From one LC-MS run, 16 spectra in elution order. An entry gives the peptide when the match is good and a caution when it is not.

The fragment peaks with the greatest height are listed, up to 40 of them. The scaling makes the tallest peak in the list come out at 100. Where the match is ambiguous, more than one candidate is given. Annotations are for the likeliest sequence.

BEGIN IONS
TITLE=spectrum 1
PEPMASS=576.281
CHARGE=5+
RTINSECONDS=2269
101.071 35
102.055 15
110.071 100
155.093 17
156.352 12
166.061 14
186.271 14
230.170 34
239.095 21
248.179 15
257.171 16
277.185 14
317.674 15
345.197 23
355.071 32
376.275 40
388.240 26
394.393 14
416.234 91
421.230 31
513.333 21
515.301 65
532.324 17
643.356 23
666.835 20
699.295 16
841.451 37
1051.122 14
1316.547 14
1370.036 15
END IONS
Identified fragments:
ion	m/z
y1 +K(tmt)	376.275
y2 +H	513.333
y2++	257.171
y5 +PAC(cam)	841.451
y5++	421.230
y9++	666.835
b1 +(tmt)-D	345.197
b2 +A	416.234
b3 +V	515.301
b4 +Q	643.356
a2	388.240
imm. Q	101.071
imm. E	102.055
imm. H	110.071
cleaved tag	230.170
Interpretation: (tmt)-DAVQETDAPHHDPEHQPAC(cam)HK(tmt) (confidence 0.90)

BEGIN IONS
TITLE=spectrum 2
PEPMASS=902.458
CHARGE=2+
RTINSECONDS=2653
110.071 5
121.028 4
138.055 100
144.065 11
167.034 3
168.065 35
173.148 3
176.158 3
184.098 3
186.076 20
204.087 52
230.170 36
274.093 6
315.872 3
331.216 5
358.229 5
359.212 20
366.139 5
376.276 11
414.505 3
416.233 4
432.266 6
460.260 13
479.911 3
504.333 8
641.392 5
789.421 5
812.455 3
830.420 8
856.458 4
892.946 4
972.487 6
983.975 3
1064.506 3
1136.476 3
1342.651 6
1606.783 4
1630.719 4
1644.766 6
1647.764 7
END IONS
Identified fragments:
ion	m/z
y1 +K(tmt)	376.276
y2 +Q	504.333
y3 +H	641.392
y5 +GN	812.455
y6 +C(cam)	972.487
y9 +PC(cam)I	1342.651
b1 +(tmt)-E	359.212
b2 +T	460.260
b5 +PC(cam)I	830.420
a1	331.216
a2	432.266
parent-NH3++	892.946
imm. H	110.071
cleaved tag	230.170
Interpretation: (tmt)-ETPC(cam)IC(cam)GNHQK(tmt) via the M+2 peak (confidence 0.99)

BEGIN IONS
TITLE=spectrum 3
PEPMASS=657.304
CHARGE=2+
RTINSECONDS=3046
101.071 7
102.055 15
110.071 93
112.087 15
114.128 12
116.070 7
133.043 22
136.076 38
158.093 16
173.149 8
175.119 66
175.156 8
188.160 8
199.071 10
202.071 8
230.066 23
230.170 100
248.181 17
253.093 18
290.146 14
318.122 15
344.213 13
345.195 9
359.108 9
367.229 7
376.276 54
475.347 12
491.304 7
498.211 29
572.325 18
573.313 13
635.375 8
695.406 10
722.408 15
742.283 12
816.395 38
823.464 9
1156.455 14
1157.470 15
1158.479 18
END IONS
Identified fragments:
ion	m/z
y1 +R	175.119
y3 +YC(cam)	498.211
y5 +EN(deam)	742.283
b1 +(tmt)-N	344.213
b3 +LD	572.325
b5 +EN(deam)	816.395
y1-NH3	158.093
y2-NH3	318.122
imm. E	102.055
imm. R-NH3	112.087
imm. C(cam)	133.043
imm. Y	136.076
cleaved tag	230.170
Interpretation: (tmt)-NLDEN(deam)YC(cam)R (confidence 0.98)

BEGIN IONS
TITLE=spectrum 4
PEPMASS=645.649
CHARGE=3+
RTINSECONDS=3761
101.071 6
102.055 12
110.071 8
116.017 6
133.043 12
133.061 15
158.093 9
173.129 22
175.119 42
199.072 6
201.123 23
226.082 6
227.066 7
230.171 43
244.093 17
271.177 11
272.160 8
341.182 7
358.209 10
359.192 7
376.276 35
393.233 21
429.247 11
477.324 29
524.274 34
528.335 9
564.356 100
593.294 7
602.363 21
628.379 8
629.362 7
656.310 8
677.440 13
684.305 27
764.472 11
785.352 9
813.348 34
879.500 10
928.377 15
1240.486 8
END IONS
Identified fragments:
ion	m/z
y1 +K(tmt)	376.276
y2 +T	477.324
y3 +S	564.356
y4 +I	677.440
y5 +S	764.472
y6 +D	879.500
b1 +(tmt)-Y	393.233
b2 +M	524.274
b3 +C(cam)	684.305
b4 +E	813.348
b5 +N(deam)	928.377
b8-H2O	1240.486
a3	656.310
a4	785.352
internal SI-CO	173.129
internal SI	201.123
internal N(deam)Q	244.093
imm. Q	101.071
imm. E	102.055
imm. C(cam)	133.043
cleaved tag	230.171
Interpretation: (tmt)-YMC(cam)EN(deam)QDSISTK(tmt) (confidence 0.95)

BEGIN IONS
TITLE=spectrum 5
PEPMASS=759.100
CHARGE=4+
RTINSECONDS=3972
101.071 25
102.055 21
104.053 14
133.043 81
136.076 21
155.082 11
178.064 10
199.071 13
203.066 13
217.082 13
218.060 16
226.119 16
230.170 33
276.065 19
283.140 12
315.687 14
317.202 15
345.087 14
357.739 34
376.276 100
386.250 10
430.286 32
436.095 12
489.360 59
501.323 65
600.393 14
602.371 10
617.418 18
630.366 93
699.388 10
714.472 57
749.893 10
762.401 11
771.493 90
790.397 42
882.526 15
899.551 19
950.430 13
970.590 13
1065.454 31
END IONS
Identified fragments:
ion	m/z
y1 +K(tmt)	376.276
y2 +L	489.360
y3 +Q	617.418
y4 +P	714.472
y4++	357.739
y5 +G	771.493
y5++	386.250
y6 +Q	899.551
y7 +A	970.590
b1 +(tmt)-S	317.202
b2 +L	430.286
b3 +A	501.323
b4 +E	630.366
b5 +C(cam)	790.397
b6 +C(cam)	950.430
b7 +D	1065.454
y3-NH3	600.393
y6-NH3	882.526
a4	602.371
a5	762.401
internal GP	155.082
internal SE-H2O	199.071
internal DS	203.066
internal SE	217.082
internal GC(cam)	218.060
internal PQ	226.119
internal C(cam)D	276.065
internal QGP	283.140
internal C(cam)C(cam)D	436.095
imm. Q	101.071
imm. E	102.055
imm. M	104.053
imm. C(cam)	133.043
cleaved tag	230.170
Interpretation: (tmt)-SLAEC(cam)C(cam)DSEDSTGC(cam)M(ox)NAQGPQLK(tmt) via the M+1 peak (confidence 0.85) / other (confidence 0.15)

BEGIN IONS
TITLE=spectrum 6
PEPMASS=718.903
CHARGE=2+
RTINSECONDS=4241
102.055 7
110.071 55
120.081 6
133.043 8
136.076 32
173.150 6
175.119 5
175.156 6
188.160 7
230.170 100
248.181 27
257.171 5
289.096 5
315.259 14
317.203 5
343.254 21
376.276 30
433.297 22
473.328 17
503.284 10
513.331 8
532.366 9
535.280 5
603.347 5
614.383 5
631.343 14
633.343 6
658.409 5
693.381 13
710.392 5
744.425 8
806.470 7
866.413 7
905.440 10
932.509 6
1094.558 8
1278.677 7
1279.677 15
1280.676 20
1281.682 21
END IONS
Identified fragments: no assignments
Interpretation: no reliable match

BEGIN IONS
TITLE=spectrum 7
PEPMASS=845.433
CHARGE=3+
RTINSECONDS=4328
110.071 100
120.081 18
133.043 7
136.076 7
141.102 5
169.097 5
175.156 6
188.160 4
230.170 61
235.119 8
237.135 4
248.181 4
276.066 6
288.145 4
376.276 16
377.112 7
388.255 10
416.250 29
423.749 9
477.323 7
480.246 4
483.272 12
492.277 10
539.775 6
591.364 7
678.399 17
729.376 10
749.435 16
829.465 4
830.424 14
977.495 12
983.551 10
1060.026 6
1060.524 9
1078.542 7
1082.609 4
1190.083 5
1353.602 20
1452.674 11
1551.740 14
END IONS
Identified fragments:
ion	m/z
y1 +K(tmt)	376.276
y2 +T	477.323
y3 +N	591.364
y4 +S	678.399
y5 +A	749.435
y6++ +P	423.749
y7 +H	983.551
y7++	492.277
y8 +V	1082.609
y17++	1060.026
b1 +(tmt)-W	416.250
b4 +PSE	729.376
b5 +T	830.424
b6 +F	977.495
b7 +T	1078.542
b9 +C(cam)N(deam)	1353.602
b10 +V	1452.674
b11 +V	1551.740
y6-NH3	829.465
y7-H2O++	483.272
b7-H2O	1060.524
a1	388.255
internal PA-CO	141.102
internal PA	169.097
internal HP	235.119
internal VH	237.135
internal C(cam)N(deam)	276.066
internal TC(cam)N(deam)	377.112
imm. H	110.071
imm. F	120.081
imm. C(cam)	133.043
cleaved tag	230.170
Interpretation: (tmt)-WPSETFTC(cam)N(deam)VVHPASNTK(tmt) (confidence 0.99)

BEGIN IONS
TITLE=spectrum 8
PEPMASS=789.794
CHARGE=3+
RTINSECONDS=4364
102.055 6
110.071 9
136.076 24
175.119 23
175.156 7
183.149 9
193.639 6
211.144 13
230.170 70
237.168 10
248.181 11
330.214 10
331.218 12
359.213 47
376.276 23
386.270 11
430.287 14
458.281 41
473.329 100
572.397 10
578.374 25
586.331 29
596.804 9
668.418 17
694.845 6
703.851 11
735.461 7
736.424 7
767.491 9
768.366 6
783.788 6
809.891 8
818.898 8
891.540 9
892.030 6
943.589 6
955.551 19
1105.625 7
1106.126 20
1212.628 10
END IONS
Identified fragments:
ion	m/z
y1 +R	175.119
y6	586.331
y7 +K(tmt)	943.589
y9++ +LV	578.374
y13++	736.424
y17++	955.551
b1 +(tmt)-E	359.213
b2 +V	458.281
b4 +PL	668.418
b5 +V	767.491
b10	1212.628
a1	331.218
a2	430.287
parent-H2O+++	783.788
internal PL-CO	183.149
internal PL	211.144
imm. E	102.055
cleaved tag	230.170
Interpretation: (tmt)-EVPLVESGGDLVK(tmt)PGGSLR (confidence 0.75) / other (confidence 0.25)

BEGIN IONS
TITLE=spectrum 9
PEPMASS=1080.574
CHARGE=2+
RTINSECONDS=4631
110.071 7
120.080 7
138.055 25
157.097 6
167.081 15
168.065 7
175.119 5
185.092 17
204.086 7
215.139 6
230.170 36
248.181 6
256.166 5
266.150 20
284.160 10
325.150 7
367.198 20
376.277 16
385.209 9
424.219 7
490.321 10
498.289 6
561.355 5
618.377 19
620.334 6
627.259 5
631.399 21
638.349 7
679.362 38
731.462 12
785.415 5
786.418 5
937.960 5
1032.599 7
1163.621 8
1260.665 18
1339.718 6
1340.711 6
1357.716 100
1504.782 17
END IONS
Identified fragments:
ion	m/z
y1 +K(tmt)	376.277
y2 +N	490.321
y3 +A	561.355
y4 +G	618.377
y5 +L	731.462
y9	1163.621
y10 +P	1260.665
y11 +P	1357.716
y11++	679.362
y12 +F	1504.782
y11-H2O	1339.718
b4-H2O	325.150
b5-H2O	424.219
b7-H2O	638.349
b8-H2O	785.415
internal SP-CO	157.097
internal SP-H2O	167.081
internal SP	185.092
internal TL	215.139
internal PSV-H2O	266.150
internal PSV	284.160
internal PSVT	385.209
internal PSVTL	498.289
internal PPSSEE	627.259
imm. F	120.080
cleaved tag	230.170
b8-H2O M+1	786.418
y11-H2O M+1	1340.711
Interpretation: ASPSVTLFPPSSEELGANK(tmt) (confidence 0.99)

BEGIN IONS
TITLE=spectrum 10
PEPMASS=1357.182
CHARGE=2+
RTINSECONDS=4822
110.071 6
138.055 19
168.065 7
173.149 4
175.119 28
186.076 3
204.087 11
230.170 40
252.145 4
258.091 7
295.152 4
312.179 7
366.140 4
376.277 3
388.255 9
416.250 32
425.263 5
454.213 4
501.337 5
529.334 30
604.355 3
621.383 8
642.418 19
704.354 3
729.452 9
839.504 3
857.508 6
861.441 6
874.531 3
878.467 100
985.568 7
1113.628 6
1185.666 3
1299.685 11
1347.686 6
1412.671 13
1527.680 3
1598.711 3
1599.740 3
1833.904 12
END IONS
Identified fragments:
ion	m/z
y1 +R	175.119
y2 +H	312.179
y3 +L	425.263
y5 +PV	621.383
y7 +PC(cam)	878.467
y12	1412.671
b1 +(tmt)-W	416.250
b2 +L	529.334
b3 +L	642.418
b4 +S	729.452
b5 +Q	857.508
b6 +Q	985.568
b7 +Q	1113.628
b9 +AD	1299.685
b14	1833.904
y2-NH3	295.152
y5-NH3	604.355
y7-NH3	861.441
b5-H2O	839.504
a1	388.255
a2	501.337
internal PC(cam)	258.091
internal PC(cam)PV	454.213
internal PC(cam)PVLH	704.354
imm. H	110.071
cleaved tag	230.170
Interpretation: (tmt)-WLLSQQQADGSFQDPC(cam)PVLHR via the M+2 peak (confidence 0.99)

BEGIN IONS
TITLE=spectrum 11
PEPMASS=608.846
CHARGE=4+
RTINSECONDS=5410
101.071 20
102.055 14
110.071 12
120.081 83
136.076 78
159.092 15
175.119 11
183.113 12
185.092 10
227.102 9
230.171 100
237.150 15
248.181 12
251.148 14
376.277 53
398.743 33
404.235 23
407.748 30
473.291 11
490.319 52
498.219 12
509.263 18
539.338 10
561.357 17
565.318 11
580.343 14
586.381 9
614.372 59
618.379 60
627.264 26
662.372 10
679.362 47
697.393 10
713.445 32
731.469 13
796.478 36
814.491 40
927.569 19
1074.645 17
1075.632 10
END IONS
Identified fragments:
ion	m/z
y1 +K(tmt)	376.277
y2 +N	490.319
y3 +A	561.357
y4 +G	618.379
y5 +L	731.469
y11++	679.362
b2 +(tmt)-SS	404.235
b4 +PL	614.372
b5 +V	713.445
b6 +T	814.491
b7 +L	927.569
b8 +F	1074.645
y2-NH3++	237.150
b6-H2O	796.478
a3	473.291
a4	586.381
internal SP	185.092
internal PPSSE	498.219
internal PPSSEE	627.264
imm. E	102.055
imm. F	120.081
cleaved tag	230.171
Interpretation: (tmt)-SSPLVTLFPPSSEELGANK(tmt) via the M+1 peak (confidence 0.99)

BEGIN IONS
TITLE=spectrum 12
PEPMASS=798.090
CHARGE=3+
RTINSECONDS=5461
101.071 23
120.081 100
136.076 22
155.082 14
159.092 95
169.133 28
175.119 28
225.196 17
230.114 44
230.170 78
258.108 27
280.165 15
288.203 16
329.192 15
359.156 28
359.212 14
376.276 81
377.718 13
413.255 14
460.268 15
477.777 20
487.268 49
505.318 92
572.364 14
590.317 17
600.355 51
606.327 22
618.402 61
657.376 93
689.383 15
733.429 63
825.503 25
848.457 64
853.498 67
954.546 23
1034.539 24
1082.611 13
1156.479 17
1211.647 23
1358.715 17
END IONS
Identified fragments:
ion	m/z
y1 +K(tmt)	376.276
y2 +E	505.318
y3 +L	618.402
y4 +N(deam)	733.429
y5 +D	848.457
y6 +W	1034.539
b1 +(tmt)-E	359.212
b2 +Q	487.268
b3 +I	600.355
b4 +G	657.376
b6 +PV	853.498
b7 +T	954.546
b8 +Q	1082.611
b9 +E	1211.647
b10 +F	1358.715
a3	572.364
a6	825.503
internal GP	155.082
internal TQ	230.114
internal QE	258.108
internal TQE	359.156
imm. Q	101.071
imm. F	120.081
imm. W	159.092
cleaved tag	230.170
Interpretation: (tmt)-EQIGPVTQEFWDN(deam)LEK(tmt) (confidence 0.50) / (tmt)-EQLGPVTQEFWDN(deam)LEK(tmt) (confidence 0.50)
I/L variants: identical fragment masses.

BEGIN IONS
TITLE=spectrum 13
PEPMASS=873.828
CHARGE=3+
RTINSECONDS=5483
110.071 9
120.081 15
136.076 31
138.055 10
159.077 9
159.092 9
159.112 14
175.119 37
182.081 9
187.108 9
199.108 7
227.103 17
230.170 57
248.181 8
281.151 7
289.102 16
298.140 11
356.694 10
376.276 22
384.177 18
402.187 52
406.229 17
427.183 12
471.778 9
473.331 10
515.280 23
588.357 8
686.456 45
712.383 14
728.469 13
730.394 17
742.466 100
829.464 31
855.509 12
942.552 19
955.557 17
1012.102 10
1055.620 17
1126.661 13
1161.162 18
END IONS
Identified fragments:
ion	m/z
y1 +Y	182.081
y2 +V	281.151
b5	730.394
b6 +V	829.464
b7 +L	942.552
b8 +L	1055.620
b9 +A	1126.661
b10++ +K(tmt)	742.466
b12++ +PE	855.509
b14++ +AE	955.557
b15++ +L	1012.102
b5-H2O	712.383
b19-H2O++	1161.162
internal SA	159.077
internal SV-CO	159.112
internal SV	187.108
internal PE-CO	199.108
internal PE	227.103
internal PEA	298.140
internal PEAE	427.183
imm. Y	136.076
cleaved tag	230.170
Interpretation: (tmt)-AVDQSVLLAK(tmt)PEAELSAASVY (confidence 0.99)

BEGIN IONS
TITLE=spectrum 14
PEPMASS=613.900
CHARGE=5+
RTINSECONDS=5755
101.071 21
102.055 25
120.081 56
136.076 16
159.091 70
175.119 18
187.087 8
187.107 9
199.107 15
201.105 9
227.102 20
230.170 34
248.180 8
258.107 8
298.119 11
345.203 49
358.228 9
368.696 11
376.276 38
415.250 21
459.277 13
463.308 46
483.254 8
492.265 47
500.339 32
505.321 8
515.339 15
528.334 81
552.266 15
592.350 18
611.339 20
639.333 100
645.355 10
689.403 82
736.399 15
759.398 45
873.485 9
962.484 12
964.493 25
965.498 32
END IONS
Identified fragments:
ion	m/z
y1 +K(tmt)	376.276
y2 +S	463.308
y3 +E	592.350
y4 +P	689.403
b2 +(tmt)-DF	492.265
b3 +F	639.333
b6 +PPE	962.484
a3	611.339
internal PE-CO	199.107
internal PE	227.102
internal QE	258.107
internal PPEID	552.266
imm. Q	101.071
imm. E	102.055
imm. F	120.081
imm. W	159.091
cleaved tag	230.170
Interpretation: (tmt)-DFFPPEIDVEWQSN(deam)GQQEPESK(tmt) (confidence 0.75) / other (confidence 0.25)

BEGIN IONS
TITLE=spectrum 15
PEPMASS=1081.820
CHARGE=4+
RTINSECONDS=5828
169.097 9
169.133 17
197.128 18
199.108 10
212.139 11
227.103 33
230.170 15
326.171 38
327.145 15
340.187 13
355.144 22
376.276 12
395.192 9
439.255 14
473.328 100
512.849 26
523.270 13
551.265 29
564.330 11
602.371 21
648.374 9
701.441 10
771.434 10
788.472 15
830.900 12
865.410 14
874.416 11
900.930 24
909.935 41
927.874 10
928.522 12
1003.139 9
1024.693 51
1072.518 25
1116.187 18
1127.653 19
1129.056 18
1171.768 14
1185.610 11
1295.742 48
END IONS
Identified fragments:
ion	m/z
y1 +K(tmt)	376.276
y2 +P	473.328
y3 +E	602.371
y4 +V	701.441
y5 +S	788.472
y8 +PEL	1127.653
y8++	564.330
y10 +PA	1295.742
y10++	648.374
b4	771.434
b12++	830.900
b13++ +S	874.416
b14++ +A	909.935
b17++ +PVE	1072.518
b18++ +L	1129.056
b13-H2O++	865.410
b14-H2O++	900.930
internal AP	169.097
internal PV-CO	169.133
internal PV	197.128
internal PE-CO	199.108
internal PE	227.103
internal PVE	326.171
internal PEL	340.187
internal PAPE	395.192
internal PVEL	439.255
cleaved tag	230.170
Interpretation: (tmt)-YQLHGQQTWSSDSAPVELLLSDETLPAPELSVEPK(tmt) via the M+1 peak (confidence 0.90)

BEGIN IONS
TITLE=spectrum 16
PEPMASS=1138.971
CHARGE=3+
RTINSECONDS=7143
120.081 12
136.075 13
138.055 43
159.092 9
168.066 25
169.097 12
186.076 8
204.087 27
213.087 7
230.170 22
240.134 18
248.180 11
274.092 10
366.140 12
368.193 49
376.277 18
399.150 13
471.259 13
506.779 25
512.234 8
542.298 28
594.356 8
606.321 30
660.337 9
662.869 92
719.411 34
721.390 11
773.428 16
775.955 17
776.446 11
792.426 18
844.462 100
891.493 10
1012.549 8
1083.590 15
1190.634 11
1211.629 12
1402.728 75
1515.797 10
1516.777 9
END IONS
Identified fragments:
ion	m/z
y1 +K(tmt)	376.277
y4 +DTE	721.390
y5 +A	792.426
y6 +V	891.493
y9 +GEI	1190.634
y11 +PN(deam)	1402.728
y12 +L	1515.797
b4	660.337
b5 +I	773.428
b6 +A	844.462
b8 +PA	1012.549
b9 +A	1083.590
b10 +Q	1211.629
internal APA	240.134
internal PAAQ	368.193
internal PN(deam)GE	399.150
internal PN(deam)GEI	512.234
internal PAAQLL	594.356
imm. Y	136.075
cleaved tag	230.170
Interpretation: (tmt)-VESDIAPAAQLLIYAILPN(deam)GEIVADTEK(tmt) via the M+2 peak (confidence 0.90)

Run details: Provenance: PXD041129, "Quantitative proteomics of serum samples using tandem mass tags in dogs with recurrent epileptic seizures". The biological source of the sample is Canis lupus. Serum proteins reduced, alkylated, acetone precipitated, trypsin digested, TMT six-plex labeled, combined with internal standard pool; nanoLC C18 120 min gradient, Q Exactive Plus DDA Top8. Sample details: material: serum. Protease used: trypsin.